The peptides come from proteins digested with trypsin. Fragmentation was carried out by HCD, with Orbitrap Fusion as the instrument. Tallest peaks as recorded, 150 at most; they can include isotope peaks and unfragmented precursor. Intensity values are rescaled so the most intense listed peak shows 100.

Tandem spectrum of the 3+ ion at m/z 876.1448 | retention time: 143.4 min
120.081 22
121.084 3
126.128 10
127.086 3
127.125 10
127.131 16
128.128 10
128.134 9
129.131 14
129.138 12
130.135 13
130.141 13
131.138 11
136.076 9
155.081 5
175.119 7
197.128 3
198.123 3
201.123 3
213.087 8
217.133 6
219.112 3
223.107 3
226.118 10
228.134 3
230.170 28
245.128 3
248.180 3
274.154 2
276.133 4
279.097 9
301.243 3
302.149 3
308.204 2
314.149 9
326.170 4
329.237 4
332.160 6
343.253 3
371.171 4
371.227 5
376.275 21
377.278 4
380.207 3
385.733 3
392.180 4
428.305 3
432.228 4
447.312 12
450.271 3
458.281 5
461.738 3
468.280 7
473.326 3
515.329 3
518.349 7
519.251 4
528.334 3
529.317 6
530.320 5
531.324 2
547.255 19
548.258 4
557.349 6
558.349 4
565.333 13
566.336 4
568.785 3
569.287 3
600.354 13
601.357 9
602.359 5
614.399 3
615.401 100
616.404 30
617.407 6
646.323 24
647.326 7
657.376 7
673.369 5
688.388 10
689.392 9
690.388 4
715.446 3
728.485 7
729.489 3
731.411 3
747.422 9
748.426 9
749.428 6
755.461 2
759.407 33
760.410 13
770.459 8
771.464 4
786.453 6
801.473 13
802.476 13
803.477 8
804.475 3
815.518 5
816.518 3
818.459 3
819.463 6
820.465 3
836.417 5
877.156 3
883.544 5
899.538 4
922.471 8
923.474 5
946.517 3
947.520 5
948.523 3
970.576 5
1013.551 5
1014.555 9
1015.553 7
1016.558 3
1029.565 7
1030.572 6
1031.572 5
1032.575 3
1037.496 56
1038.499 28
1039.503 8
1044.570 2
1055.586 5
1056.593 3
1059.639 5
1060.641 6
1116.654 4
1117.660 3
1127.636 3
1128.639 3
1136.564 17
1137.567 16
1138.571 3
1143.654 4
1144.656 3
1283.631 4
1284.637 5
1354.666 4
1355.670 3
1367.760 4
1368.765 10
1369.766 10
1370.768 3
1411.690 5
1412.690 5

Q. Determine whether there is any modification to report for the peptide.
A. Yes, it carries a TMT 6/10/11-plex tag on the N-terminus and a TMT 6/10/11-plex tag on K21.

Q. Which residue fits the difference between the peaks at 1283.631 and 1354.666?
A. That is a gap of 71.035, so it matches alanine (A) (residue mass 71.037).

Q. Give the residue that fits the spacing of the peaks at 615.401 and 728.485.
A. The difference is 113.084, which corresponds to leucine or isoleucine (L/I), residue mass 113.084.

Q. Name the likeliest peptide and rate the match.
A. (tmt)-SDDVLYDVFAGVGPFSIPAAK(tmt)
P(correct): 0.99
Alternative assignments: none

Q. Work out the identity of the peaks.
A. 376.275 y1, 447.312 y2, 518.349 y3, 615.401 y4, 308.204 y4²⁺, 728.485 y5, 815.518 y6, 1059.639 y8, 1116.654 y9, 432.228 b2, 547.255 b3, 646.323 b4, 759.407 b5, 922.471 b6, 1037.496 b7, 1136.564 b8, 1283.631 b9, 1354.666 b10, 1411.690 b11, 786.453 y14-H2O²⁺, 731.411 a5, 127.086 internal GP-CO, 155.081 internal GP, 201.123 internal SI, 217.133 internal PF-CO, 219.112 internal FA, 228.134 internal AGV, 245.128 internal PF, 276.133 internal FAG, 279.097 internal YD, 302.149 internal GPF, 314.149 internal PFS-H2O, 332.160 internal PFS, 392.180 internal LYD, 120.081 imm F, 136.076 imm Y, 230.170 intact tag, 126.128 reporter, 127.125 reporter, 127.131 reporter, 128.128 reporter, 128.134 reporter, 129.131 reporter, 129.138 reporter, 130.135 reporter, 130.141 reporter, 131.138 reporter, 121.084 imm F+i, 377.278 y1+i, 548.258 b3+i, 616.404 y4+i, 617.407 y4+2i, 647.326 b4+i, 729.489 y5+i, 760.410 b5+i, 816.518 y6+i, 923.474 b6+i, 1038.499 b7+i, 1039.503 b7+2i, 1060.641 y8+i, 1117.660 y9+i, 1137.567 b8+i, 1138.571 b8+2i, 1284.637 b9+i, 1355.670 b10+i, 1412.690 b11+i

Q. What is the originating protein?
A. tRNA (guanine(37)-N(1))-methyltransferase (CG32281, Q8IRE4), residues 249 to 269.